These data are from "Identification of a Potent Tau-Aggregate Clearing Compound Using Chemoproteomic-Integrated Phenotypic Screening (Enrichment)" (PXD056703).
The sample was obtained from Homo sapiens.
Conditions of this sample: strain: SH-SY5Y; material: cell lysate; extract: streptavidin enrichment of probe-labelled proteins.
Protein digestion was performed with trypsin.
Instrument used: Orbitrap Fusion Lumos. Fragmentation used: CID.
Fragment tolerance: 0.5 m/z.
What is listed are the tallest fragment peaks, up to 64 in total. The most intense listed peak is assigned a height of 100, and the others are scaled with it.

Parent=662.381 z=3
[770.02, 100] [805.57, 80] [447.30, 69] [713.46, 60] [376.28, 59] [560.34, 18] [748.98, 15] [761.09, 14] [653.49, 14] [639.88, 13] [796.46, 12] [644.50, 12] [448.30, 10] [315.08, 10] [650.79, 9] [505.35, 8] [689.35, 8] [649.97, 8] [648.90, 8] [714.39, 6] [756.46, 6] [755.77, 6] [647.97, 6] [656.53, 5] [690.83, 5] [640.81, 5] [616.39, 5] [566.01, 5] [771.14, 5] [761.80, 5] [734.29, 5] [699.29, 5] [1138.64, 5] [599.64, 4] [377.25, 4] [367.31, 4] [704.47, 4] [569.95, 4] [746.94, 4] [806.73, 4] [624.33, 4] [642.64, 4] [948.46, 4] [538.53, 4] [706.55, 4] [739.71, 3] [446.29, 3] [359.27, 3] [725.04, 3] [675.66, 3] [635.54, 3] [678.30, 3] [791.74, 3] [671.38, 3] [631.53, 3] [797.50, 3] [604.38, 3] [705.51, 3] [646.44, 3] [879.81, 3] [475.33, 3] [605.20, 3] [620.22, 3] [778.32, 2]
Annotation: y1 +K[TMT6plex] = 376.28, y2 +A = 447.30, y3 +L = 560.34, y4 +E = 689.35, b10 = 1138.64, b10^2+ = 569.95, b12^2+ +SA = 648.90, b13^2+ +E = 713.46, b15^2+ +LA = 805.57, y1-17 = 359.27, y4-18 = 671.38, b12-18^2+ = 639.88, b15-18^2+ = 796.46, b14-18^2+ or y12-18^2+ = 761.09, b14^2+ or y12^2+ = 770.02, y1 isotope = 377.25, y2 isotope = 448.30
Proposed peptide: IAVYHLQELASAELAK[TMT6plex]
P(correct): 80%